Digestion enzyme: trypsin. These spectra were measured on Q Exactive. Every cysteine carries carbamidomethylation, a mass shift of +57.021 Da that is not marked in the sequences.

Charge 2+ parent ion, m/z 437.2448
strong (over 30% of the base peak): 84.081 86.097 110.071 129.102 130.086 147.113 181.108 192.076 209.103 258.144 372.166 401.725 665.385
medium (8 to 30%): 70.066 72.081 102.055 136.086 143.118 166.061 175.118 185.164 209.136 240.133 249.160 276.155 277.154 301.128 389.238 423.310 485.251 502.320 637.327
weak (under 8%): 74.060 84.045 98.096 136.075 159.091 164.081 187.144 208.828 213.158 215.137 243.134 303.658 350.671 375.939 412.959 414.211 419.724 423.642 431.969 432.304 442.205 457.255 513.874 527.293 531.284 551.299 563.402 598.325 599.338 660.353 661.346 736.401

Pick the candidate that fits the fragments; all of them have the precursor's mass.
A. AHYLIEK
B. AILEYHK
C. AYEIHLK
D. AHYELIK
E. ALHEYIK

Candidate A.

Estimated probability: 0.99
Peak identities: 147.11 -> y1; 276.16 -> y2; 389.24 -> y3; 502.32 -> y4; 665.39 -> y5; 401.73 -> y6^2+; 209.10 -> b2; 372.17 -> b3; 485.25 -> b4; 129.10 -> y1-18; 130.09 -> y1-17; 258.14 -> y2-18; 181.11 -> a2; 457.26 -> a4; 215.14 -> internal IE-28; 243.13 -> internal IE; 249.16 -> internal YL-28; 277.15 -> internal YL; 301.13 -> internal HY; 414.21 -> internal HYL; 527.29 -> internal HYLI; 84.05 -> imm. E-18; 84.08 -> imm. K-17; 86.10 -> imm. L/I; 102.06 -> imm. E; 110.07 -> imm. H; 136.08 -> imm. Y